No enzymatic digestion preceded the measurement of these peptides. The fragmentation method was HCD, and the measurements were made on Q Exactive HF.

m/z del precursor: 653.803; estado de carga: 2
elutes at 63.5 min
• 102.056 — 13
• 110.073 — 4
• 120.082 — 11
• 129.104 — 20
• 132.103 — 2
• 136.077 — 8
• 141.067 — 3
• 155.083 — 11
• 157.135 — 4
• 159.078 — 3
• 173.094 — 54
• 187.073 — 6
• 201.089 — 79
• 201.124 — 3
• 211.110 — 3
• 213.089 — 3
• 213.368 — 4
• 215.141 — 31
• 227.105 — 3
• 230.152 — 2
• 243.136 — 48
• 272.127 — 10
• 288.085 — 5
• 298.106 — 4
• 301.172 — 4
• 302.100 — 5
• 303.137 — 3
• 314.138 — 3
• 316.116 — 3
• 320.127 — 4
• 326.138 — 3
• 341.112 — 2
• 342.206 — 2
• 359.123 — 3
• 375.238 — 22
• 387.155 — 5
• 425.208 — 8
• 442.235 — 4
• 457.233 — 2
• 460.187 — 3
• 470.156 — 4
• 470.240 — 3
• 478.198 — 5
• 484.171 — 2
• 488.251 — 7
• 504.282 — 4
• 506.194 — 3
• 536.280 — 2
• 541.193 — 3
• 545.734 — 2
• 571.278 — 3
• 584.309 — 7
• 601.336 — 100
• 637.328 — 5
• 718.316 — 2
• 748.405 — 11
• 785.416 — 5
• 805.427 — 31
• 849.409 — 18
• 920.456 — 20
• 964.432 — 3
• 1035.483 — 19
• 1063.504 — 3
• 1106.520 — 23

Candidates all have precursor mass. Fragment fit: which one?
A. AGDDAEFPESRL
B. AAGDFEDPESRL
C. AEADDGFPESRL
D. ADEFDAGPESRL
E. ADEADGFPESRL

C fits best.

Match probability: 0.90
Fragment assignments:
102.06  imm(E)
120.08  imm(F)
132.10  y1
159.08  int. AD-CO
173.09  a2
187.07  int. AD
201.09  b2
227.11  int. PE
272.13  b3
288.09  int. DDG
298.11  int. EAD-H2O
302.10  int. ADD
314.14  int. PES
316.12  int. EAD
320.13  int. DGF
359.12  int. ADDG
375.24  y3
387.16  b4
470.24  int. PESR
484.17  b5-H2O
504.28  y4
541.19  b6-H2O
584.31  y5-NH3
601.34  y5
748.41  y6
805.43  y7
920.46  y8
1035.48  y9
1106.52  y10
Probably mixed in: IEVDPDTKEM[Oxidation]L (2+, m/z 653.32): b2 243.14, b3 342.21, b4 457.23, y4 536.28, y5 637.33, y7 849.41, y8 964.43, y9 1063.50